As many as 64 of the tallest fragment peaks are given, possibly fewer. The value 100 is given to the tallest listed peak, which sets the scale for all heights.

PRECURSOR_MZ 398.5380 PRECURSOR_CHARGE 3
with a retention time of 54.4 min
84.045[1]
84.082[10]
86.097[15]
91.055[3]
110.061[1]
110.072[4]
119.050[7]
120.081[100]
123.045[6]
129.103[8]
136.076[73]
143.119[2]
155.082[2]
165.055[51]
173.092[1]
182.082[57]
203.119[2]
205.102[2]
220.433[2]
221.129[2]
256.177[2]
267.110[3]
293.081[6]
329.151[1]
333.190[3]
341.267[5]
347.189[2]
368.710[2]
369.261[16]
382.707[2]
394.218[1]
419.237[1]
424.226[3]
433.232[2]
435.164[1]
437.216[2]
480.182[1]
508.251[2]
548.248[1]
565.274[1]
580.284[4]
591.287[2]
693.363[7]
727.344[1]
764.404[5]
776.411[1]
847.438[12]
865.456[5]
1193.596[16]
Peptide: KQHEGLATFY - 0.99
Calculated monoisotopic mass: 1192.5877 Da | Precursor error: +3.8 ppm | Backbone bonds with an ion: 6 of 9 | From protein: 2',5'-phosphodiesterase 12 (PDE12, Q6L8Q7) | Location: 377-386
Peaks accounted for: 84.045: imm. E-H2O, 84.082: imm. K-NH3, 86.097: imm. L/I, 110.072: imm. H, 120.081: imm. F, 136.076: imm. Y, 155.082: internal AT-H2O, 173.092: internal AT, 182.082: y1+, 267.110: internal HE, 329.151: y2+, 347.189: b6++, 382.707: b7++, 394.218: b3+, 424.226: b8-H2O++, 433.232: b8++, 437.216: internal HEGL, 580.284: b5+, 693.363: b6+, 764.404: b7+, 847.438: b8-H2O+, 865.456: b8+, 1193.596: p+

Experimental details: Sample organism: Homo sapiens. Sample conditions: extract: MHC class I immunoprecipitated peptides. The peptides went into the measurement without being digested by a protease. Instrument used: orbitrap.